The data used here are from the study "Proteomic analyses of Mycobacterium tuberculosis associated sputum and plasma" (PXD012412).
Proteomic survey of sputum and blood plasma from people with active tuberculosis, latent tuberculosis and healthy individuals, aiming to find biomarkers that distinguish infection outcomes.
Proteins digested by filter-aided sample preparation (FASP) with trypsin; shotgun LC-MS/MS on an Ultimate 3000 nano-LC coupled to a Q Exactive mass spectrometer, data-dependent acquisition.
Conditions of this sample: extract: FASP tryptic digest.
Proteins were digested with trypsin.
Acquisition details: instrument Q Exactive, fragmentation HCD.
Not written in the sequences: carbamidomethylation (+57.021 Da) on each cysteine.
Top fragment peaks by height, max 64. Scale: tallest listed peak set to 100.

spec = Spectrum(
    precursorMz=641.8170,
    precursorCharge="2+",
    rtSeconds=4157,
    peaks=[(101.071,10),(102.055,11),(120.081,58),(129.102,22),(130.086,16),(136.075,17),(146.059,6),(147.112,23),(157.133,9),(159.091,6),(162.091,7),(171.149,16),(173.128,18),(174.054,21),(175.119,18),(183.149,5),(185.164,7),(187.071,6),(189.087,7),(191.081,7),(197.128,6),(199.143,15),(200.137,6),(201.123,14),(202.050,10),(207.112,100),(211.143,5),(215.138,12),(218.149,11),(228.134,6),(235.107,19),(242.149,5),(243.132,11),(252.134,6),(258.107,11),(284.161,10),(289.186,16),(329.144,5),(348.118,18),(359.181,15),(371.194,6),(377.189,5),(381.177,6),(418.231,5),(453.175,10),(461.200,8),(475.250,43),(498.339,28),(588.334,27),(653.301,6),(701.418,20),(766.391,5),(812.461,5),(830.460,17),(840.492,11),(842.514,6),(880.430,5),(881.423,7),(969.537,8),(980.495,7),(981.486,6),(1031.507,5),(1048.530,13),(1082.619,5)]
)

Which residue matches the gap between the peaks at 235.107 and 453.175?
The match is tryptophan (W) with dioxidation: gap 218.068, residue mass 218.069.

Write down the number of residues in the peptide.
Number of residues: 11.

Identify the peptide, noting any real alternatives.
#1 SFW[+31.9898]ELIGEAAK (0.90)

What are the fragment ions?
imm. E at 102.06, imm. F at 120.08, y1-18 at 129.10, y1-17 at 130.09, y1 at 147.11, imm. W at 159.09, internal GE at 187.07, y2-18 at 200.14, y2-17 at 201.12, a2 at 207.11, internal EL-28 at 215.14, y2 at 218.15, b2 at 235.11, internal EL at 243.13, internal GEA at 258.11, y3 at 289.19, internal GEAA at 329.14, internal W[+31.9898]E at 348.12, internal IGEA at 371.19, y4 at 418.23, b3 at 453.18, internal W[+31.9898]EL at 461.20, y5 at 475.25, y6 at 588.33, y7 at 701.42, y8 at 830.46, y9-17 at 1031.51, y9 at 1048.53

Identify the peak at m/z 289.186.
What appears at m/z 289.186 is y3, namely the last 3 residues (AAK), charge 1+.

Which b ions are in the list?
b2 and b3.

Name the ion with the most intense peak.
m/z 207.112 is a2: the first 2 residues (SF), charge 1+, minus CO.

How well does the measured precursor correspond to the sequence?
The computed m/z is 641.8193; the error is therefore -3.6 ppm.